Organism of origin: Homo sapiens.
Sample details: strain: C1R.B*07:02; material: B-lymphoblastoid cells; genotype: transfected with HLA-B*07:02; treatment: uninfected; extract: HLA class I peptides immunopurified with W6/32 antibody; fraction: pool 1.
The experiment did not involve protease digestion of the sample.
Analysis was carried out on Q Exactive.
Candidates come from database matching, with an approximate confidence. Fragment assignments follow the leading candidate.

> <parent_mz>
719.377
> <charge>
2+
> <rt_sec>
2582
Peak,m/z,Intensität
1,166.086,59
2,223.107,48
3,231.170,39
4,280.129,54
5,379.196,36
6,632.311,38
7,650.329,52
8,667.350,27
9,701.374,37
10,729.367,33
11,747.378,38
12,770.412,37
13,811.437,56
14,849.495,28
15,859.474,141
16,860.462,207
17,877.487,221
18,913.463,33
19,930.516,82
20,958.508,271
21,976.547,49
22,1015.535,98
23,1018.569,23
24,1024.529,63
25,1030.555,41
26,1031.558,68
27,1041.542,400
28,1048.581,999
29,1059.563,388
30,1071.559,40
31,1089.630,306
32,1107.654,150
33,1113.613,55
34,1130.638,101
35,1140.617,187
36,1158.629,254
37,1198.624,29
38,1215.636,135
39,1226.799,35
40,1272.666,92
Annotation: 166.086 is y1+; 223.107 is y2+; 280.129 is y3+; 379.196 is y4+; 811.437 is b7+; 958.508 is b8+; 1059.563 is b9+; 1158.629 is b10+; 1215.636 is b11+; 1272.666 is b12+; 1041.542 is b9-H2O+; 1140.617 is b10-H2O+; 1198.624 is b11-NH3+; 930.516 is a8+; 1031.558 is a9+
Best candidate: KPRDVTNFTVGGF (99%)
Modifications: none | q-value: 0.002 | From protein: Transcription elongation factor SPT5 (SUPT5H, O00267) | Location: 650-662 | Species: Homo sapiens | Neutral mass: 1436.739 Da